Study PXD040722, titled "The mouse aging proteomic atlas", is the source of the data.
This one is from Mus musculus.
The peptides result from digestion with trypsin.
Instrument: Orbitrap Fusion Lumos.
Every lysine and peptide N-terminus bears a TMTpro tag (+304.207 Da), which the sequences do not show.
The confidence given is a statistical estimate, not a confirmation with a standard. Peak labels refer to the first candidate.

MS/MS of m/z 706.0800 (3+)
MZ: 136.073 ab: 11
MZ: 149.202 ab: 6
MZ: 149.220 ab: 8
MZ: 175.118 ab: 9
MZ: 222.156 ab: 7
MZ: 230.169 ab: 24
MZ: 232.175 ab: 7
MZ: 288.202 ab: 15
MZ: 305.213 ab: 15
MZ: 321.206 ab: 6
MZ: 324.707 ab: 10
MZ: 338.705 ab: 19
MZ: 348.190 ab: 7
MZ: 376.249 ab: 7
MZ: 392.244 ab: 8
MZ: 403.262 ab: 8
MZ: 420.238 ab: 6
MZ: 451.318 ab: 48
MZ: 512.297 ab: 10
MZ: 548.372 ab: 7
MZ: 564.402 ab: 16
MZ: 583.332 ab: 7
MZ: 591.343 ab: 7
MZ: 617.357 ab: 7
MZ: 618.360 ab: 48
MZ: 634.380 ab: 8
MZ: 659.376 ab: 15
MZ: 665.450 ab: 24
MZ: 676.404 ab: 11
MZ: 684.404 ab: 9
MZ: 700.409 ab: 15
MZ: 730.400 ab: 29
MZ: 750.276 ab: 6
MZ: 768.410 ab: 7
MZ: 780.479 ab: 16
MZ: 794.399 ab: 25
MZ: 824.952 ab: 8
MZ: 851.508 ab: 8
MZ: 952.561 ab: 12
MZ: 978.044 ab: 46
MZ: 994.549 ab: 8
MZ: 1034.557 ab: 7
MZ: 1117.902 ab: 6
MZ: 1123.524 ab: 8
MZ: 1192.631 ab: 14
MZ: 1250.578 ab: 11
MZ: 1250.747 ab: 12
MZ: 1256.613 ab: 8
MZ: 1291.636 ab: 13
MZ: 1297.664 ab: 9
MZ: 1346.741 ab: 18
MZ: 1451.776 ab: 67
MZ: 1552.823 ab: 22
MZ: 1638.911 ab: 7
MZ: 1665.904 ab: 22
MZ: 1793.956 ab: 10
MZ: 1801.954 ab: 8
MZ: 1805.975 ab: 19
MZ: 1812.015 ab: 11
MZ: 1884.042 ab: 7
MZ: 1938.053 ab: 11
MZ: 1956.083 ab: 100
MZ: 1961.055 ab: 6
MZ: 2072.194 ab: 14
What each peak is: 451.318 is y1; 564.402 is y2; 665.450 is y3; 780.479 is y4; 851.508 is y5; 952.561 is y6; 392.244 is b1; 676.404 is b3; 338.705 is b3^2; 1451.776 is b10; 1552.823 is b11; 1665.904 is b12; 659.376 is b3-NH3; 1034.557 is b6-NH3; 768.410 is b11-NH3^2; 824.952 is b12-NH3^2; 700.409 is precursor-NH3^3; 136.073 is Imm-Y; 305.213 is whole tag
Proposed peptides:
* SQRP[Oxidation]YVLTADTLK [0.70]
Observed mass: 2115.218 Da